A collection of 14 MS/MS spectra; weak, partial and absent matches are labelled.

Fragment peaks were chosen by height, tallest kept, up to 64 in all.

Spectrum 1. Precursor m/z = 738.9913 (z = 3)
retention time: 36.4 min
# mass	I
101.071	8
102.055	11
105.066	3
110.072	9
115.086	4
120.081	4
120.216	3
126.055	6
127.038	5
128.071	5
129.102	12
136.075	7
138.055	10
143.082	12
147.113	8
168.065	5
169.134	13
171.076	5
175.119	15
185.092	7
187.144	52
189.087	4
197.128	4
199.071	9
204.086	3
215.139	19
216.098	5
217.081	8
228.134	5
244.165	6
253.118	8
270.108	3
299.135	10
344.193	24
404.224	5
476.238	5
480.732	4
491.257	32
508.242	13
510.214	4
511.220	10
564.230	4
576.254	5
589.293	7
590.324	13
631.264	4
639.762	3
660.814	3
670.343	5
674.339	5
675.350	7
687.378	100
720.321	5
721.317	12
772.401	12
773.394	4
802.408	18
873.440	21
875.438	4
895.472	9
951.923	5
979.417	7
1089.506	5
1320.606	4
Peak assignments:
y1 175.119
y3 404.224
y4 491.257
y5 590.324
y6 687.378
y6²⁺ 344.193
y7 802.408
y8 873.440
y10 1089.506
b2 215.139
b8 979.417
y17-H3PO4²⁺ 951.923
b2-H2O 197.128
a2 187.144
int(ST-H2O) 171.076
int(ST) 189.087
int(SE-H2O) 199.071
int(SE) 217.081
int(IN) 228.134
Q immonium 101.071
E immonium 102.055
Top hit: TINS[+79.9663]PKEEM[+15.9949]SEADPVSTQR - 90%
Modified residues: phosphorylation on S4 and oxidation on M9

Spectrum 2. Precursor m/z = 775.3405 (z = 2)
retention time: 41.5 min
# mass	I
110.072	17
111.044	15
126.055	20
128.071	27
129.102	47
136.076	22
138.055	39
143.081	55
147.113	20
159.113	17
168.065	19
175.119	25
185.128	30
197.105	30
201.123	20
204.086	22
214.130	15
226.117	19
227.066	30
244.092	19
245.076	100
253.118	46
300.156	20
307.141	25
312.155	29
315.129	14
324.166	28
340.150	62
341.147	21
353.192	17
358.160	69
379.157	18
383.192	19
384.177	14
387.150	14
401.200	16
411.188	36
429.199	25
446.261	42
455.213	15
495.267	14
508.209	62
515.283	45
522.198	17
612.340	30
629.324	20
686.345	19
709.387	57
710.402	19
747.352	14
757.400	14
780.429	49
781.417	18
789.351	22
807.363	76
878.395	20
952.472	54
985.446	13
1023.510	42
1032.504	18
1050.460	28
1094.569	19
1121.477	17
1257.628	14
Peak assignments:
y1 147.113
y4 446.261
y7 807.363
y8 878.395
y10 1050.460
y11 1121.477
b2 245.076
b3 358.160
b4 429.199
y1-H2O 129.102
y5-H3PO4 515.283
y6-H3PO4 612.340
y7-H3PO4 709.387
y7-H2O 789.351
y8-H3PO4 780.429
y10-H3PO4 952.472
y11-H3PO4 1023.510
b2-H2O 227.066
b3-H2O 340.150
b4-H2O 411.188
a4 401.200
int(AA) 143.081
int(LA) 185.128
int(AGD) 244.092
int(DLA) 300.156
int(AAGD) 315.129
int(GDAP) 341.147
Top hit: EDLAAGDAPPS[+79.9663]PTTK - 98%
Modified residues: phosphorylation on S11

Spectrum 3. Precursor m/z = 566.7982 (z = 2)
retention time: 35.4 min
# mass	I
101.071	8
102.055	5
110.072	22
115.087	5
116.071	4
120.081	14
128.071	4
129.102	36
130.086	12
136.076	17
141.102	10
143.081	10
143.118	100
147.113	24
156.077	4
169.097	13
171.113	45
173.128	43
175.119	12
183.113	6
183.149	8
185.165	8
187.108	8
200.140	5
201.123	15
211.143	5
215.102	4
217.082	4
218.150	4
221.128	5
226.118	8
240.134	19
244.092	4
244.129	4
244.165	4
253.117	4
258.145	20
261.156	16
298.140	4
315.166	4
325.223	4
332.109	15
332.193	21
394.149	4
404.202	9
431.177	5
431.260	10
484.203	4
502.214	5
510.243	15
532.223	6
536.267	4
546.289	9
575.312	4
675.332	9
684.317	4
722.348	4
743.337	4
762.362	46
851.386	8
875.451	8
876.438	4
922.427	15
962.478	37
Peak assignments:
y1 147.113
y2 261.156
y3 332.193
y4 431.260
y5 546.289
y6 675.332
y7 762.362
y8 875.451
y9 962.478
b2 171.113
b3 258.145
y1-H2O 129.102
y1-NH3 130.086
y2-NH3 244.129
y3-NH3 315.166
b3-H2O 240.134
b7-H2O 684.317
a2 143.118
int(VS-H2O) 169.097
int(SI-CO) 173.128
int(SI-H2O) 183.113
int(VS) 187.108
int(SI) 201.123
int(DV) 215.102
int(SE) 217.082
int(SED) 332.109
int(SEDV) 431.177
E immonium 102.055
Top hit: AVSISEDVANK - 99%
Modified residues: none
Taxon: Drosophila melanogaster

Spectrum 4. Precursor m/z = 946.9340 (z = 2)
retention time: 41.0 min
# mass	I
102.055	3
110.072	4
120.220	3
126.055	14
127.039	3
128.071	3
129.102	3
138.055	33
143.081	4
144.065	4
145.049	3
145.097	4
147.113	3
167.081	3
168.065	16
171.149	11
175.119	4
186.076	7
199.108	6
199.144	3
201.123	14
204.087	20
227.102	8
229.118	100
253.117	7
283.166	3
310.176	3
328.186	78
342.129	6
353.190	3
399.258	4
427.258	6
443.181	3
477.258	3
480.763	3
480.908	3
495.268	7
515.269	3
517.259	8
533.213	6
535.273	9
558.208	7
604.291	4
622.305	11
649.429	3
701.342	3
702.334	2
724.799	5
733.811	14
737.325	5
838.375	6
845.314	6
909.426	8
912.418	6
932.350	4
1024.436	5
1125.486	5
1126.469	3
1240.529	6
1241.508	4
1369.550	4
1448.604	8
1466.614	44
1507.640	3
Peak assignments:
y1 147.113
y5 535.273
y6 622.305
y7 737.325
y8 838.375
y9 909.426
y10 1024.436
y11 1125.486
y12 1240.529
y13 1369.550
y14 1466.614
y14²⁺ 733.811
b2 229.118
b3 328.186
b4 427.258
y1-H2O 129.102
y5-H2O 517.259
y6-H2O 604.291
y14-H2O 1448.604
y14-H2O²⁺ 724.799
b3-H2O 310.176
a2 201.123
a4 399.258
int(VV-CO) 171.149
int(PE-CO) 199.108
int(VV) 199.144
int(PE) 227.102
int(PED) 342.129
int(PEDTD) 558.208
E immonium 102.055
Top hit: VEVVPEDTDATDSP[+15.9949]STSK - 70%

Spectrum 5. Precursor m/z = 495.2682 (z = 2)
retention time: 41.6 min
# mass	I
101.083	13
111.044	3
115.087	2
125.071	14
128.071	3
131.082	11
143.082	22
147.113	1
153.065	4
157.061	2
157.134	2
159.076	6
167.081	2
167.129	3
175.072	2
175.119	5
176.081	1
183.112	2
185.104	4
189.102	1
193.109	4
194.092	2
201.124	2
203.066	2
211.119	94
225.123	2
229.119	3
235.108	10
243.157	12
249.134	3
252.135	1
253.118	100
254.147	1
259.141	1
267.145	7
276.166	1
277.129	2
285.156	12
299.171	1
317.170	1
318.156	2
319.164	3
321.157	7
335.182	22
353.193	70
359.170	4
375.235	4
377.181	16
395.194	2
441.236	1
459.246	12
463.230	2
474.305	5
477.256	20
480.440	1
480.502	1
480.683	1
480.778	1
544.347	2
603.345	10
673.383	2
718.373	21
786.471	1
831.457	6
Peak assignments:
y1 175.119
y3 375.235
y4 474.305
y5 603.345
y6 718.373
b2 201.124
b2-H2O 183.112
b3-H2O 254.147
Top hit: SLADEVLSR - 90%
Modified residues: none

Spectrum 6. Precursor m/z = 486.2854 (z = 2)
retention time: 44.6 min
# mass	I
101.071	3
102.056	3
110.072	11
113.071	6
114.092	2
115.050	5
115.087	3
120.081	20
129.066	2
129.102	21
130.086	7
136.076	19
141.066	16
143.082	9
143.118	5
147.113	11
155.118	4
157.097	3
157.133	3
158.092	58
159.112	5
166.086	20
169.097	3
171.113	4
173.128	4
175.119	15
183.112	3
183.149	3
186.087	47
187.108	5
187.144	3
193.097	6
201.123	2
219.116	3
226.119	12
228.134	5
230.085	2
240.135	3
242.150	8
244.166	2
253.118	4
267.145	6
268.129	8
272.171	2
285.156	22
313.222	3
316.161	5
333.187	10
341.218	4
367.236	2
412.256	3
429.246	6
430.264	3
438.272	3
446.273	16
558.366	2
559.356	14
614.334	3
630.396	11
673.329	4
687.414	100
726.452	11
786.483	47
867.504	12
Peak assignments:
y1 175.119
y3 333.187
y4 446.273
y5 559.356
y6 630.396
y7 687.414
y8 786.483
b2 186.087
b3 285.156
y3-NH3 316.161
y4-NH3 429.246
b3-H2O 267.145
b3-NH3 268.129
a2 158.092
int(GA-CO) 101.071
int(GA) 129.066
int(VG-CO) 129.102
int(AV-CO) 143.118
int(VG) 157.097
int(AV) 171.113
int(AVG) 228.134
int(GAI) 242.150
int(VGAI) 341.218
Top hit: NAVGAIIGTR - 99%
Modified residues: none
Taxon: Drosophila melanogaster

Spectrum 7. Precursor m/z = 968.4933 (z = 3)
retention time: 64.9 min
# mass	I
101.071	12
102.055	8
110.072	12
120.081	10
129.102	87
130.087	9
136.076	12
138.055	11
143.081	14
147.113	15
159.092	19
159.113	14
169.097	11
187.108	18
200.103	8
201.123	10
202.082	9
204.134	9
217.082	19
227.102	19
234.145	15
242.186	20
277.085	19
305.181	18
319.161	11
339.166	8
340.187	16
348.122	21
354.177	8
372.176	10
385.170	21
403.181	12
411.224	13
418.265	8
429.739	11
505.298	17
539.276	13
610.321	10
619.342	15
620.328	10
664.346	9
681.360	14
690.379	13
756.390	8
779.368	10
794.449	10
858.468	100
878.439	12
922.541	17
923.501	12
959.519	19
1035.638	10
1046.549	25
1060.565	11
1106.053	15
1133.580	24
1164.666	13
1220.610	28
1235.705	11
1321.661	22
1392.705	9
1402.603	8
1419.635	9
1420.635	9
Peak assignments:
y1 147.113
y2 234.145
y3 305.181
y4 418.265
y5 505.298
y6 619.342
y7 690.379
y9 858.468
y9²⁺ 429.739
y10 959.519
y11 1060.565
b2 242.186
b9 922.541
b11 1164.666
b12 1235.705
y1-H2O 129.102
y1-NH3 130.087
y4-NH3²⁺ 201.123
y27-H2O²⁺ 1321.661
b23-NH3²⁺ 1133.580
int(PEL) 340.187
int(PAAN) 354.177
int(PELA) 411.224
int(PELAQA) 610.321
Q immonium 101.071
E immonium 102.055
Top hit: LKPELAQAALEAMEATSSTTPAANSLASK isolated at M+2 - 90%
Modified residues: none
Taxon: Drosophila melanogaster

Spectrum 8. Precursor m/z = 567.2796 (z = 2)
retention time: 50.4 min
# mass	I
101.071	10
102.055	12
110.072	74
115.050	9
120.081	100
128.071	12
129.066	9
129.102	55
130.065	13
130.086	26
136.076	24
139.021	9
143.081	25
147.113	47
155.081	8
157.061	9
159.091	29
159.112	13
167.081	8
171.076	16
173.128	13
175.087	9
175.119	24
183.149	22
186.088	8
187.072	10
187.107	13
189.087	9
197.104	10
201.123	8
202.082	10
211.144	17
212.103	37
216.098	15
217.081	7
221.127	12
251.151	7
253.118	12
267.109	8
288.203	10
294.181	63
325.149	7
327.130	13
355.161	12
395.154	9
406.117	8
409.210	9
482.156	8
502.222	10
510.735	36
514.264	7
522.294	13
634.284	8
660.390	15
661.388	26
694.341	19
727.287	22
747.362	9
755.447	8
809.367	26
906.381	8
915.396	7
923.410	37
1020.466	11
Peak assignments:
y1 147.113
y2 294.181
y3 409.210
y4 522.294
y6 694.341
y7 809.367
y8 923.410
y9 1020.466
y9²⁺ 510.735
b2 211.144
y1-H2O 129.102
y1-NH3 130.086
y8-NH3 906.381
y9-NH3²⁺ 502.222
a2 183.149
int(PNN[+0.9840]) 327.130
F immonium 120.081
Top hit: IPNN[+0.9840]GDLDFK - 99%
Modified residues: deamidation on N4
Taxon: Drosophila melanogaster

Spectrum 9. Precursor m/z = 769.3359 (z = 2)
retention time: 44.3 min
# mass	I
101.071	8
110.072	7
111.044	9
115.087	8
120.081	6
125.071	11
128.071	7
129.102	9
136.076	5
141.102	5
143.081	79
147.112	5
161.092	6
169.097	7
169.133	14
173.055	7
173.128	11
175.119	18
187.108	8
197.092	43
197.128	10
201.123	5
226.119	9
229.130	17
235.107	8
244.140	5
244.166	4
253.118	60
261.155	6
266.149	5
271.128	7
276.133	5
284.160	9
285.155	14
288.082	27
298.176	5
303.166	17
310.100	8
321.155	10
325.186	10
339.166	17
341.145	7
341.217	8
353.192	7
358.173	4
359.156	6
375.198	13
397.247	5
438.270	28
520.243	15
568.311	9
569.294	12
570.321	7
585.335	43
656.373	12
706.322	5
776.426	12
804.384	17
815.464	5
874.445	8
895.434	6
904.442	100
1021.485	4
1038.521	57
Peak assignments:
y1 147.112
y2 261.155
y3 375.198
y5 585.335
y6 656.373
y8 874.445
y9 1021.485
b2 173.055
b3 288.082
y1-H2O 129.102
y3-NH3 358.173
y5-NH3 568.311
Top hit: GDDVEM[+15.9949]SMAPLNNK isolated at M+1 - 98%
Modified residues: oxidation on M6

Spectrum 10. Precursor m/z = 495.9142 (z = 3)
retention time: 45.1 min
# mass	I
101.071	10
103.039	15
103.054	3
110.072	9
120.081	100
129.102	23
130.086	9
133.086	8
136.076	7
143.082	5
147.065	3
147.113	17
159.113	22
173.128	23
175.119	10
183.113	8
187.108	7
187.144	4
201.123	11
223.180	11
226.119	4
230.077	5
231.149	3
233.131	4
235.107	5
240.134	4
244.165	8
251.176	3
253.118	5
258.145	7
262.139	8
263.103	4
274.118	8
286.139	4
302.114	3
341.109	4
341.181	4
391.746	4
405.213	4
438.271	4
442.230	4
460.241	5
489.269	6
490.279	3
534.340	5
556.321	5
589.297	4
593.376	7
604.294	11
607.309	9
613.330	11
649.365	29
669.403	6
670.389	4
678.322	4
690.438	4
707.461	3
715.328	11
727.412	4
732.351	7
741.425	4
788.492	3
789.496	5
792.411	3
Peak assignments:
y1 147.113
y2 262.139
y4 489.269
y5 604.294
y6 732.351
b2 258.145
b4 460.241
b5 607.309
y1-H2O 129.102
y1-NH3 130.086
y6-NH3 715.328
b2-H2O 240.134
b3-H2O 341.181
b4-H2O 442.230
b5-H2O 589.297
Q immonium 101.071
F immonium 120.081
Top hit: KETTFFQN[+0.9840]NLDK - 90% or KETTFFQNN[+0.9840]LDK - 5%
Modified residues: deamidation on N8

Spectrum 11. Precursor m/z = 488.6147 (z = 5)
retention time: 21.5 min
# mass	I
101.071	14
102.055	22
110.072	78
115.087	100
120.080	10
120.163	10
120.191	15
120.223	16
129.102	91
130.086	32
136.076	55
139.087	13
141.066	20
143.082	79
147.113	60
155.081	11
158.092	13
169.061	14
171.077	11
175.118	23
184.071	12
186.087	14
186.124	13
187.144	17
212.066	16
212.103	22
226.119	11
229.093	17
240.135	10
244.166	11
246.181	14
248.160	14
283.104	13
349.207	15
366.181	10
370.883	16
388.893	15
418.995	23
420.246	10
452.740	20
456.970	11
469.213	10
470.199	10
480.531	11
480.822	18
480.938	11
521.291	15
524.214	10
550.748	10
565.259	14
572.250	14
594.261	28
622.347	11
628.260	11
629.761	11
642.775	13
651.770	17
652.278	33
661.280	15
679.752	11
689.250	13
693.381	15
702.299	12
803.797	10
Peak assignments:
y1 147.113
y2 248.160
y3 349.207
y4 420.246
y5 521.291
y6 622.347
y7 693.381
y9²⁺ 452.740
y13²⁺ 651.770
y14²⁺ 702.299
b2 143.082
b15²⁺ 689.250
y1-H2O 129.102
y1-NH3 130.086
y13-H2O²⁺ 642.775
a2 115.087
H immonium 110.072
Top hit: AANNAAGHGSNATDSSAPNATTATTK and a calcium ion in place of two protons (+37.947 Da), position not fixed by the fragments - 40%

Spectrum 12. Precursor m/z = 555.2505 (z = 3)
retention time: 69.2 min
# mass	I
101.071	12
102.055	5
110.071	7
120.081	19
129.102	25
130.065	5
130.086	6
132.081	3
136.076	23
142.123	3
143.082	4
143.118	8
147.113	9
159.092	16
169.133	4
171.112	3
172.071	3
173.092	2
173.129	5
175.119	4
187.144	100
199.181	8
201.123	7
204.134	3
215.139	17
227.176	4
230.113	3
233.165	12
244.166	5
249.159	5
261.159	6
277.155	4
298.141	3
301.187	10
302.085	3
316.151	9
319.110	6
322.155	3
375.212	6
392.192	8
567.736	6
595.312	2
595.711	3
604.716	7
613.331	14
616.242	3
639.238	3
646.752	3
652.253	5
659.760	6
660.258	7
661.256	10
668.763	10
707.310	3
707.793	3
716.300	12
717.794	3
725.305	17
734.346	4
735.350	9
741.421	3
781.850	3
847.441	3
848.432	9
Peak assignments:
y1 147.113
y2 204.134
y3 301.187
y10²⁺ 567.736
y12²⁺ 668.763
y13²⁺ 725.305
y14²⁺ 781.850
b2 215.139
y1-H2O 129.102
y1-NH3 130.086
y11-H2O²⁺ 616.242
y12-H2O²⁺ 659.760
y13-H2O²⁺ 716.300
a2 187.144
int(LS-CO) 173.129
int(LL-CO) 199.181
int(LS) 201.123
int(LL) 227.176
int(IY-CO) 249.159
int(IY) 277.155
int(LSD-H2O) 298.141
int(LSD) 316.151
E immonium 102.055
Y immonium 136.076
y12-H2O²⁺ iso1 660.258
Top hit: TLLSDIYDTSESPGK and a calcium ion in place of two protons (+37.947 Da), position not fixed by the fragments - 90%

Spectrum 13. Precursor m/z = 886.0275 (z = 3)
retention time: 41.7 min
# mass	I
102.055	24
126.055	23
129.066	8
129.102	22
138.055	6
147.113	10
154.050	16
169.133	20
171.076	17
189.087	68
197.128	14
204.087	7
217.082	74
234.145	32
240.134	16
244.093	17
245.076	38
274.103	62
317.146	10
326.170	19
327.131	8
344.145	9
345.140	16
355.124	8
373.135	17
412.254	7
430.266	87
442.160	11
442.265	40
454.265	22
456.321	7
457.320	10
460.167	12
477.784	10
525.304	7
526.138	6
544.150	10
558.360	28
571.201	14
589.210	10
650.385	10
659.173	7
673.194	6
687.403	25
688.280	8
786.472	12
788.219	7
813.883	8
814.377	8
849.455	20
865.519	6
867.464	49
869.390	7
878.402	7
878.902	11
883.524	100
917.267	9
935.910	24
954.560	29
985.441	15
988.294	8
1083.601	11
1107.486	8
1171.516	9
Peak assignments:
y1 147.113
y2 234.145
y4 430.266
y5 558.360
y6 687.403
y7 786.472
y8 883.524
y8²⁺ 442.265
y9 954.560
y9²⁺ 477.784
y10 1083.601
b2 217.082
b3 274.103
b4 345.140
b5 460.167
b6 589.210
b7 688.280
y1-H2O 129.102
y4-H2O 412.254
y8-H2O 865.519
y15-H3PO4²⁺ 813.883
y16-H3PO4²⁺ 878.402
y17-H3PO4²⁺ 935.910
y18-H3PO4²⁺ 985.441
y20-H3PO4²⁺ 1107.486
y22-H3PO4²⁺ 1171.516
b4-H2O 327.131
b5-H2O 442.160
b6-H2O 571.201
a2 189.087
a4 317.146
int(GA) 129.066
int(PV-CO) 169.133
int(PV) 197.128
int(GAD) 244.093
int(DE) 245.076
int(PVE) 326.170
int(DEV) 344.145
int(EGAD) 373.135
int(PVEK) 454.265
int(PVEKPV) 650.385
E immonium 102.055
y16-H3PO4²⁺ iso1 878.902
Top hit: SEGADEVDES[+79.9663]DDDEEAPVEKPVSK - 90%
Modified residues: phosphorylation on S10
Taxon: Drosophila melanogaster

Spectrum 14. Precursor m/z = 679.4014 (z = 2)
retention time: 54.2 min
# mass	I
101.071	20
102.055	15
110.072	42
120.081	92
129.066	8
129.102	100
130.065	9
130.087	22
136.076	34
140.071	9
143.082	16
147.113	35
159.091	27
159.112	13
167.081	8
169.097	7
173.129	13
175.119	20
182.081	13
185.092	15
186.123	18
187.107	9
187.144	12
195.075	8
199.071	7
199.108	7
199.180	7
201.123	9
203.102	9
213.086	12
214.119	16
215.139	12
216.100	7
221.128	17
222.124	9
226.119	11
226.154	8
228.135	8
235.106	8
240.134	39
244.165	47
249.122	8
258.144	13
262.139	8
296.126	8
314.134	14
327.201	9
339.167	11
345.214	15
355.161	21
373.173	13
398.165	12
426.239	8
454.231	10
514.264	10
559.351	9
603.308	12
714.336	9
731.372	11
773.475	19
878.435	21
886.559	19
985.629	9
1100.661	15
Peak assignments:
y1 147.113
y2 244.165
y3 345.214
y5 559.351
y7 773.475
y8 886.559
y9 985.629
y10 1100.661
b2 258.144
b3 373.173
y1-H2O 129.102
y1-NH3 130.087
y2-H2O 226.154
y3-H2O 327.201
b2-H2O 240.134
b3-H2O 355.161
b4-H2O 454.231
a1 102.055
Top hit: [+27.9949]-TKDVLTITLTPK - 75% or TK[+27.9949]DVLTITLTPK - 15%

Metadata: The sample was prepared from Drosophila melanogaster. Digestion: trypsin. MS/MS on Q Exactive, fragmentation by HCD.